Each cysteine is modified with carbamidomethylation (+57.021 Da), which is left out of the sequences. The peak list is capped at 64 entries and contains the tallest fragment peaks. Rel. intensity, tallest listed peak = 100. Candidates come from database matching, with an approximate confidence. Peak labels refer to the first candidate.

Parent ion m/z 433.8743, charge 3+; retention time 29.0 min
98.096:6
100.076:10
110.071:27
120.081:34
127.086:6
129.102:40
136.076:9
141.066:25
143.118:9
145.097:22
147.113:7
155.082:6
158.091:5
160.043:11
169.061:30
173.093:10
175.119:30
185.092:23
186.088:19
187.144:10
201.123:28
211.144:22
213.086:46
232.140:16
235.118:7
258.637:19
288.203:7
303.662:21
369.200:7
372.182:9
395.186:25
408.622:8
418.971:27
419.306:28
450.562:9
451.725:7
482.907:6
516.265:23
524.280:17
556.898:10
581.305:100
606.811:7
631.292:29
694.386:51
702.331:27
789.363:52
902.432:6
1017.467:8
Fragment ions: 175.119 is y1+ +R, 232.140 is y2+ +G, 369.200 is y3+ +H, 516.265 is y4+ +F, 258.637 is y4++, 631.292 is y5+ +D, 702.331 is y6+ +A, 789.363 is y7+ +S, 395.186 is y7++, 902.432 is y8+ +L, 451.725 is y8++, 1017.467 is y9+ +D, 372.182 is y10+++ +P, 186.088 is b2+ +AN, 169.061 is b2-NH3+, 158.091 is a2+, 110.071 is immonium H, 120.081 is immonium F
Interpretation: ANPDLSADFHGR
ID confidence: 99%
Runners-up: -
Chemical formula: C55H82N18O19; Precursor error: +0.5 ppm; Explained intensity: 39%; Cleavages seen: 10 of 11; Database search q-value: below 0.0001; Observed mass: 1298.601 Da; Order not fixed by the main ion series: A1-N2

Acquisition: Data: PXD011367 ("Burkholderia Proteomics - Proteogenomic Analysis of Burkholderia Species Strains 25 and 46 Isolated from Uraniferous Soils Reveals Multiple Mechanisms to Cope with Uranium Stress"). Derived from Burkholderia sp. H5.7(2011). Sample conditions: strain: SRS-46; genome: SAMN08567954; material: cells; treatment: untreated (no uranium); dose: 0 µM uranium; time: 1 day; medium: 4 M medium with 0.04% yeast extract. Proteolysis was carried out with trypsin. Spectrometer: Q Exactive.